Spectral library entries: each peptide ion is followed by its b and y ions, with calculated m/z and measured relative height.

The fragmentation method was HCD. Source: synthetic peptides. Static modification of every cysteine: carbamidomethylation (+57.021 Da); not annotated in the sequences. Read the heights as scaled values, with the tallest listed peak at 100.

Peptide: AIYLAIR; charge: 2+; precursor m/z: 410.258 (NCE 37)
175.119, 57 <y1>
185.128, 33 <b2>
288.203, 10 <y2>
348.192, 29 <b3>
359.240, 48 <y3>
472.324, 48 <y4>
532.313, 15 <b5>
635.388, 100 <y5>
645.397, 7 <b6>
748.472, 2 <y6>

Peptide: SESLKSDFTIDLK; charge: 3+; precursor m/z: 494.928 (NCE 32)
147.113, 100 <y1>
217.082, 91 <b2>
260.197, 94 <y2>
304.114, 11 <b3>
375.224, 90 <y3>
488.308, 85 <y4>
533.793, 59 <y9²⁺>
554.780, 6 <b10²⁺>
589.356, 45 <y5>
612.293, 14 <b11²⁺>
632.325, 7 <b6>
633.851, 63 <y11²⁺>
668.835, 33 <b12²⁺>
698.372, 7 <y12²⁺>
736.424, 13 <y6>
747.352, 20 <b7>
851.451, 14 <y7>
894.420, 7 <b8>
938.483, 65 <y8>
1066.578, 24 <y9>

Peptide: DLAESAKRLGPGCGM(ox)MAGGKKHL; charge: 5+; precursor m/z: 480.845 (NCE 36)
132.102, 64 <y1>
229.118, 55 <b2>
269.161, 100 <y2>
291.690, 6 <y5²⁺>
300.155, 6 <b3>
320.200, 24 <y6²⁺>
355.719, 27 <y7²⁺>
397.256, 17 <y3>
402.524, 4 <y11³⁺>
421.239, 23 <y8²⁺>
494.757, 9 <y9²⁺>
521.288, 4 <b10²⁺>
523.268, 30 <y10²⁺>
525.351, 5 <y4>
569.814, 11 <b11²⁺>
582.372, 9 <y5>
598.325, 8 <b12²⁺>
603.283, 9 <y11²⁺>
605.316, 10 <y17³⁺>
628.995, 4 <y18³⁺>
631.794, 9 <y12²⁺>
639.394, 76 <y6>
658.006, 27 <y19³⁺>
706.851, 5 <b14²⁺>
710.431, 39 <y7>
765.373, 5 <y15²⁺>
841.471, 13 <y8>